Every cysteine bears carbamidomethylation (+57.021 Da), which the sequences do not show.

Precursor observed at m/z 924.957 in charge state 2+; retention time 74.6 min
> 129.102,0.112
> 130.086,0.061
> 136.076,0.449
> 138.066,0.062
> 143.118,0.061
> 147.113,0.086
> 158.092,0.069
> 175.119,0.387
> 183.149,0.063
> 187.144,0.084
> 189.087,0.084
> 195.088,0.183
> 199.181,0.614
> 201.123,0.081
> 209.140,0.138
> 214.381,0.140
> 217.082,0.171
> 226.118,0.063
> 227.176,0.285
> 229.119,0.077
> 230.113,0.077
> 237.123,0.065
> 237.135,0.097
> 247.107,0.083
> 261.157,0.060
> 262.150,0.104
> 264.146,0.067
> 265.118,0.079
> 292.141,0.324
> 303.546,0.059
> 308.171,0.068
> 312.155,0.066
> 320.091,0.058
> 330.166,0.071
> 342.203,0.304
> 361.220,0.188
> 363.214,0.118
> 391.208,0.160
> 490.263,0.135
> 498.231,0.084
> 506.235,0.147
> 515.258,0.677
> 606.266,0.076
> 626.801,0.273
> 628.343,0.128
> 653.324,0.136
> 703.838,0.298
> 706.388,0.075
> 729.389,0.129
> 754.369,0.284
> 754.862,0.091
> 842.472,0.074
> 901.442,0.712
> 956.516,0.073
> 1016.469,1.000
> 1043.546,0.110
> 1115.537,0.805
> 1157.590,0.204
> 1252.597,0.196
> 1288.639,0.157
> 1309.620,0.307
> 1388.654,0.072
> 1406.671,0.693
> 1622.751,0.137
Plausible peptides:
1. LIDTPGHVDFTYEVSR (confidence 0.99)
Molecular formula: C83H125N21O27; Explained intensity: 75%; Cleavages seen: 14 of 15; From protein: Elongation factor 4 (lepA, P65271); Residues whose order the peaks leave open: none
Interpreted peaks:
- 136.076: imm(Y)
- 158.092: y1-17
- 175.119: y1
- 189.087: int DT-28
- 195.088: int GH
- 199.181: a2
- 201.123: int ID-28
- 209.140: int HV-28
- 217.082: int DT
- 227.176: b2
- 229.119: int ID
- 237.123: int TY-28
- 237.135: int HV
- 247.107: int TY-18
- 262.150: y2
- 265.118: int TY
- 292.141: int PGH
- 312.155: int IDT-18
- 330.166: int IDT
- 342.203: b3
- 361.220: y3
- 391.208: int PGHV
- 490.263: y4
- 506.235: int PGHVD
- 626.801: y10^2+
- 653.324: y5
- 703.838: y12^2+
- 754.369: y6
- 901.442: y7
- 1016.469: y8
- 1115.537: y9
- 1252.597: y10
- 1309.620: y11
- 1388.654: y12-18
- 1406.671: y12
- 1622.751: y14

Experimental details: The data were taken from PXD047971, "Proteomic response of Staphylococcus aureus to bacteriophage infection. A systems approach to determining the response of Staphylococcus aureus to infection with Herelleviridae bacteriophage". This one is from Staphylococcus aureus. Sample details: strain: SA191REV (sequence type 239); material: cells; medium: LB. Enzyme: trypsin. The instrument in this experiment was Q Exactive HF.